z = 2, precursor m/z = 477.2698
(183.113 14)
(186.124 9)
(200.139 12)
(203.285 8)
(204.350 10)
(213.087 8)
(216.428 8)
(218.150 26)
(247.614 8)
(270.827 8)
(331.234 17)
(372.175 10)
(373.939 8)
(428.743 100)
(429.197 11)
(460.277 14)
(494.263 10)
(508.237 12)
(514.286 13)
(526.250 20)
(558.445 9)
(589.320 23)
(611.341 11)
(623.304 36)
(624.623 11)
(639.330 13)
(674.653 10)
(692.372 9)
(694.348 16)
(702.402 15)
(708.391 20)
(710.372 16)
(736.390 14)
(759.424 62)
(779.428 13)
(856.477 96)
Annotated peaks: 218.15 (y2 +AK); 331.23 (y3 +L); 460.28 (y4 +E); 589.32 (y5 +E); 702.40 (y6 +I); 759.42 (y7 +G); 856.48 (y8 +P); 428.74 (y8++); 494.26 (b5); 623.30 (b6 +E); 736.39 (b7 +L); 200.14 (y2-H2O); 708.39 (a7); 372.18 (internal-IEE); 429.20 (internal-GIEE); 526.25 (internal-PGIEE); 639.33 (internal-PGIEEL)
Ranked matches:
1. PPGIEELAK (prob. 0.99)
PTMs: none | Calculated mass: 952.5229 Da | Precursor mass error: +2.2 ppm | Taxon: Chlorobaculum tepidum | Cleavage: one end was not made by the enzyme

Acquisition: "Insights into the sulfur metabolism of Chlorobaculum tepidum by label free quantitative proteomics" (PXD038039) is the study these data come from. Sampled organism(s): Chlorobaculum tepidum TLS. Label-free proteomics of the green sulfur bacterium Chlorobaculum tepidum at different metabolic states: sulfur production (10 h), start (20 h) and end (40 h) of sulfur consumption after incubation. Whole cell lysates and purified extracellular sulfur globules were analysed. Recorded for this sample: material: whole cell lysate; time: 40 hours post incubation. Enzyme: trypsin. For these spectra the fragmentation method was HCD.